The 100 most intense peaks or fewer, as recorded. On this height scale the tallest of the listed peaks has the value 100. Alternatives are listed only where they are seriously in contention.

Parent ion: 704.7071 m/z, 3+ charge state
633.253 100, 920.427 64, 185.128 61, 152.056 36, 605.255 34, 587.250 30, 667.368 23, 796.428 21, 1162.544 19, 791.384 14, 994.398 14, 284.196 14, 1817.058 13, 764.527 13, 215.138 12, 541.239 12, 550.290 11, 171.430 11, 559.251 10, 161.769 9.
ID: IAVPGGVGSLVEIEADDIETK
Confidence in the match: 0.90
Not ruled out: none
Modified residues: none | Molecular formula: C92H154N22O34 | Calculated monoisotopic mass: 2111.0998 Da | Error: -0.1 ppm | Explained intensity: 33% | Bond coverage: 5 of 20 | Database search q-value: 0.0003 | From protein: Mediator of RNA polymerase II transcription subunit 13 (let-19, Q93442) | Residues: 1086-1106 | Protein's organism: Caenorhabditis elegans | Observed mass: 2111.099 Da | Stretches of unproven order: I1-A2, P4-V11, E12-I13, A15-K21
Fragment annotation: y7 at 791.38, y8 at 920.43, y10 at 1162.54, b2 at 185.13, b3 at 284.20

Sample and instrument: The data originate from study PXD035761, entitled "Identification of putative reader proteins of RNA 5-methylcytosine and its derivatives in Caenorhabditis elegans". Derived from Caenorhabditis elegans. Recorded for this sample: material: whole worm lysate, RNA bait pulldown; time: gravid adult; medium: NGM plates with E. coli HB101. Digestion of the proteins employed trypsin. Measured on Q Exactive. Where isotope peaks gave a fragment's charge, it was converted to its singly charged m/z.